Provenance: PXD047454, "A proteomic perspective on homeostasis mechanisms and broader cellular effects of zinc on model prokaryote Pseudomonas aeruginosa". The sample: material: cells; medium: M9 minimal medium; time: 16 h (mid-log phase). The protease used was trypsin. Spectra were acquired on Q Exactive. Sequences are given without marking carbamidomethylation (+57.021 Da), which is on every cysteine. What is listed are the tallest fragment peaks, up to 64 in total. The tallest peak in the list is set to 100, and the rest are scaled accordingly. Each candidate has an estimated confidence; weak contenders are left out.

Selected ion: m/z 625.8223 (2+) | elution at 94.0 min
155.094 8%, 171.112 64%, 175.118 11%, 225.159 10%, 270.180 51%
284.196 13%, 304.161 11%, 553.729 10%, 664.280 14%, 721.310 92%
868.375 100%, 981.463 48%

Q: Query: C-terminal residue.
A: Arginine (R)

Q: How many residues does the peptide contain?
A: 12 residues in total.

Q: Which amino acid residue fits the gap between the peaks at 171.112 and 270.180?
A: Gap: 99.068 | Match: valine (V) | Residue mass: 99.068

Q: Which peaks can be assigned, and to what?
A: 175.118 (y1), 304.161 (y2), 664.280 (y6), 721.310 (y7), 868.375 (y8), 981.463 (y9), 171.112 (b2), 270.180 (b3), 284.196 (internal AVL)

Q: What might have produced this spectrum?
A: VAVLFGGSSEER (confident, 99%)

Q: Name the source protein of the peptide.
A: D-alanine--D-alanine ligase A (ddlA, Q9HWI0), residues 8 to 19.

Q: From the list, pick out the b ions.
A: b2 and b3.